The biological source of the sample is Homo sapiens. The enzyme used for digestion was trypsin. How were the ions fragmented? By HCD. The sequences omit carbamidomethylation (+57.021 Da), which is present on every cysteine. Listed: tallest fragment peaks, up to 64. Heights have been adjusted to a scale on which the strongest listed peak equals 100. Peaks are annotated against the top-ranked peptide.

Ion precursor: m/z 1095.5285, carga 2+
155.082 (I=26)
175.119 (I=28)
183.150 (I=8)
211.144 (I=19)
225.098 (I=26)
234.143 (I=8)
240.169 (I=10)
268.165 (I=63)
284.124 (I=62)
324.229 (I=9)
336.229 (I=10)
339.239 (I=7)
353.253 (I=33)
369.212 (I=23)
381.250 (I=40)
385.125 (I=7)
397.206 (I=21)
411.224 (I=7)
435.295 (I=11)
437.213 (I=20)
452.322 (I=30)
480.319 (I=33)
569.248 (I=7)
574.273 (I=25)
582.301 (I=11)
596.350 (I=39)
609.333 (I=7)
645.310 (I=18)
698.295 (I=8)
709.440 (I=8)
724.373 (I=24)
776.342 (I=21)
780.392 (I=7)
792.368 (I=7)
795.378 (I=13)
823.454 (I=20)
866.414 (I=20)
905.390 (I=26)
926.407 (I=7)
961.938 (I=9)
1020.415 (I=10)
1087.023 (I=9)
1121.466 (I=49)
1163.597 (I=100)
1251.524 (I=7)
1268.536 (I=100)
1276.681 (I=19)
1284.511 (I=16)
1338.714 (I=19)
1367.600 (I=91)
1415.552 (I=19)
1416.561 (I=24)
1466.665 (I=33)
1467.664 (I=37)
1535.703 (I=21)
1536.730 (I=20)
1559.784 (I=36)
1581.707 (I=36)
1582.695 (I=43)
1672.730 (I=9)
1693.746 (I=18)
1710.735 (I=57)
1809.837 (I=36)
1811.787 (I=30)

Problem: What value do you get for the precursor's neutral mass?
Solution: The m/z less the proton mass (1.00728), all multiplied by 2, is 2189.042 Da.

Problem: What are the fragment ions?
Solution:
- y1 +R, 175.12
- y3 +FD, 437.21
- y4 +H, 574.27
- y5 +A, 645.31
- y6 +M, 776.34
- y7 +E, 905.39
- y8 +D, 1020.42
- y9 +T, 1121.47
- y10 +F, 1268.54
- y11 +V, 1367.60
- y12 +V, 1466.67
- y13 +D, 1581.71
- y14 +Q[Deamidated], 1710.74
- y16²⁺ +LV, 961.94
- b2 +GP, 155.08
- b3 +L, 268.17
- b4 +L, 381.25
- b5 +V, 480.32
- b8 +Q[Deamidated]DV, 823.45
- y10-NH3, 1251.52
- a3, 240.17
- a4, 353.25
- a5, 452.32
- precursor-NH3²⁺, 1087.02
- int(PL-CO), 183.15
- int(PL), 211.14
- int(PLL), 324.23
- y12+i, 1467.66

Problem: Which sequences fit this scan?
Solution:
#1 GPLLVQ[Deamidated]DVVFTDEMAHFDR (99%)

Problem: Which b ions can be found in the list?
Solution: b2, b3, b4, b5 and b8.